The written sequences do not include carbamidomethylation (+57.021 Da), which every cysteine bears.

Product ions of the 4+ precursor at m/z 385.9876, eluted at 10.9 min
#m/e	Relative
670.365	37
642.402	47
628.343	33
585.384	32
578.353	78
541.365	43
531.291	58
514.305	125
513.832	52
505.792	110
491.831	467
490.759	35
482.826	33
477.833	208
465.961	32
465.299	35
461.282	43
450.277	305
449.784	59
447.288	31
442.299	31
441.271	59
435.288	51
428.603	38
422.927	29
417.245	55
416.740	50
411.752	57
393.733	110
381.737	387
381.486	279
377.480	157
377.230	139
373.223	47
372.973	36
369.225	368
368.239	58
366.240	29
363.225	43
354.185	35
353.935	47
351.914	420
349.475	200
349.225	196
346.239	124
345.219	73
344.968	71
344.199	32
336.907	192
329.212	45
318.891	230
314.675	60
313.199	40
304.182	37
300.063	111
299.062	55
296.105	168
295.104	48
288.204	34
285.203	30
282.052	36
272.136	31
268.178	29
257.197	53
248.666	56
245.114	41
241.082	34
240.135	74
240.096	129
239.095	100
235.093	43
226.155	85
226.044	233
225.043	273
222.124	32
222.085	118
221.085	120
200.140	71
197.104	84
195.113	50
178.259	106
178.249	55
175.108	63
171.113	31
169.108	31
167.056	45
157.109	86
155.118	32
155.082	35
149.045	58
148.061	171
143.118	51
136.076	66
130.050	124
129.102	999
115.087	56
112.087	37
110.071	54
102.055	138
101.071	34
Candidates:
1) EKKKQLVRQVRE, 0.95
Modifications: none; Calculated monoisotopic mass: 1539.9209 Da; Error: +0.2 ppm; Intensity explained: 23%; Cleavages seen: 8 of 11; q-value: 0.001; From protein: Myosin-9 (MYH9, P35579); Organism: Homo sapiens; Observed mass: 1539.921 Da
Peak identities:
101.07: immonium Q
102.06: a1
112.09: immonium R-NH3
130.05: y1-H2O
148.06: y1
240.14: b2-H2O
248.67: b4-H2O^2
344.20: y5^2
381.49: precursor-H2O^4
381.74: precursor-H2O^4 isotope
393.73: y6^2
428.60: y10^3
441.27: y7-H2O^2
450.28: y7^2
465.30: b11^3
505.79: y8-NH3^2
514.31: y8^2
531.29: y4
578.35: y9^2
642.40: b5
670.37: y5-NH3

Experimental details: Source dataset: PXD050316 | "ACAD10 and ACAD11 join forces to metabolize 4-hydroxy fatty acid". Species: Homo sapiens. The study examines how ACAD10 and ACAD11 metabolize 4-hydroxy fatty acids and how ACAD10 is internally cleaved during maturation. This dataset contains proteomic analysis of HA-tagged ACAD10 pulled down from HepG2 cells, used to map the internal cleavage site of ACAD10 by searching with trypsin or GluC (semi-specific) digestion settings. Recorded for this sample: material: cell lysate affinity pull-down; extract: anti-HA pull-down. Enzyme used for proteolysis: Glu-C. Instrument and fragmentation method: Orbitrap Fusion Lumos, HCD.